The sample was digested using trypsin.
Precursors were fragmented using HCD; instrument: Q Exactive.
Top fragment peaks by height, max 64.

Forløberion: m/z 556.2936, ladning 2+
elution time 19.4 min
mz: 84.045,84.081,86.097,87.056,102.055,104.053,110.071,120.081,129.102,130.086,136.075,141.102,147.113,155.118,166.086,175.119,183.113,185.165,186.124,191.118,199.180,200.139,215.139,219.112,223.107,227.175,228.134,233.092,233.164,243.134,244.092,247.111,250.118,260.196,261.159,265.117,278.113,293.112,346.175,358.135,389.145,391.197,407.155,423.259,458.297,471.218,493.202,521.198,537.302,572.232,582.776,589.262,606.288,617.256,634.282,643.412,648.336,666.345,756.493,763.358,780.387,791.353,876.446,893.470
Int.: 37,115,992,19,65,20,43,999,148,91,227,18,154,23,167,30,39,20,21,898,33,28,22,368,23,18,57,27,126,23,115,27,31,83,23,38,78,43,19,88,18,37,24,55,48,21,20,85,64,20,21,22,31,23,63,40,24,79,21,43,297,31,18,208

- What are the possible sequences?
  AFINENYLK (99%)

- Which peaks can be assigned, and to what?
  84.045 = immonium E-H2O, 84.081 = immonium K-NH3, 86.097 = immonium L/I, 87.056 = immonium N, 102.055 = immonium E, 120.081 = immonium F, 129.102 = y1-H2O, 130.086 = y1-NH3, 136.075 = immonium Y, 147.113 = y1, 191.118 = a2, 200.139 = IN-CO internal, 219.112 = b2, 228.134 = IN internal, 233.164 = FI-CO internal, 244.092 = NE internal, 250.118 = NY-CO internal, 260.196 = y2, 261.159 = FI internal, 278.113 = NY internal, 358.135 = NEN internal, 389.145 = ENY-H2O internal, 391.197 = NYL internal, 407.155 = ENY internal, 423.259 = y3, 471.218 = INEN internal, 521.198 = NENY internal, 537.302 = y4, 648.336 = y5-H2O, 666.345 = y5, 763.358 = y6-NH3, 780.387 = y6, 876.446 = y7-NH3, 893.470 = y7